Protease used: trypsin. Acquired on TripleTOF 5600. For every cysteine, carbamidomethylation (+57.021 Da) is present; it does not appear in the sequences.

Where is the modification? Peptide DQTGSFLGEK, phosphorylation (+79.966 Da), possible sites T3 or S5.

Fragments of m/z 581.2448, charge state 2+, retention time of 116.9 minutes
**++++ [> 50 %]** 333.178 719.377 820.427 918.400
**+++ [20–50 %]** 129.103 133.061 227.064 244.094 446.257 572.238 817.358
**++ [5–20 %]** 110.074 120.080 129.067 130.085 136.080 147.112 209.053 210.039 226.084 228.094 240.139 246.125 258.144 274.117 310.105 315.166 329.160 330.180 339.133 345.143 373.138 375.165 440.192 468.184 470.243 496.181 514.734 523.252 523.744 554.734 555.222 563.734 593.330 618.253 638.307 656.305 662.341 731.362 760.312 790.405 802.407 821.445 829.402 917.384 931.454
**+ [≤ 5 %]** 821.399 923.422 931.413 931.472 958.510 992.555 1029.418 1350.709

The modification sits at S5, so the peptide is DQTGS(ph)FLGEK. Modification at S5 explains b3 at 345.143 and y7 at 817.358; modification at T3 does not.

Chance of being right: 99%
Peak annotations:
immonium F	120.080
y1-H2O	129.103
y1-NH3	130.085
y1	147.112
b2-H2O	226.084
b2-NH3	227.064
b2	244.094
y2-H2O	258.144
y3-H2O	315.166
y3	333.178
b3	345.143
y4	446.257
y9-H2O²⁺	514.734
p-H2O²⁺	572.238
y5	593.330
b6-H3PO4	618.253
y6-H3PO4	662.341
y7-H3PO4	719.377
y7	817.358
y8-H3PO4	820.427
b9-H3PO4	917.384
y8	918.400
y9-NH3	1029.418